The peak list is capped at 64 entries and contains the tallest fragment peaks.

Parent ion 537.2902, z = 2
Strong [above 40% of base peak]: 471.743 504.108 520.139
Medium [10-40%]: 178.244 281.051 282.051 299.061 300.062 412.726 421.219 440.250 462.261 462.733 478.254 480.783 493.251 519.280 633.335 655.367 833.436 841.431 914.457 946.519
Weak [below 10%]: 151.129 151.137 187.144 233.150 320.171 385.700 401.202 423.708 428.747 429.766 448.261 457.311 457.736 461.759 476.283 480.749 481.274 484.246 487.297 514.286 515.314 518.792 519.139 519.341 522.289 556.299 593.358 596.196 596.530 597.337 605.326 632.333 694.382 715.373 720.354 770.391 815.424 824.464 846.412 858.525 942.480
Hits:
1. YRHVVDATL: secure, 99%
Modifications: none
Theoretical neutral mass: 1072.5665 Da
Precursor error: -0.6 ppm
Bonds covered: 6 of 8
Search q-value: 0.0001
Taxon: Homo sapiens
Observed mass: 1072.566 Da
Fragment annotation: 233.150 is y2, 320.171 is b2, 556.299 is b4, 655.367 is b5, 770.391 is b6, 385.700 is b6++, 841.431 is b7, 421.219 is b7++, 942.480 is b8, 471.743 is b8++, 401.202 is y4-H2O, 462.733 is b8-H2O++
Likely interfering peptide: KLIDRTESL (2+), giving 605.326 is y5, 720.354 is y6, 833.436 is y7, 946.519 is y8

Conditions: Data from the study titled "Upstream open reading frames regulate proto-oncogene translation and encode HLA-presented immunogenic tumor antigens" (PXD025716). Sampled organism(s): Homo sapiens. Experimental condition: material: CD34-enriched hematopoietic progenitor cells from mobilized blood; clinical group: benign (no hematological malignancy); extract: HLA class I peptides (W6/32 immunoaffinity); method: nano-LC-MS/MS, Orbitrap Fusion Lumos, CID, positive. Take into account that no protease digestion was applied to these peptides. The fragments were produced by CID.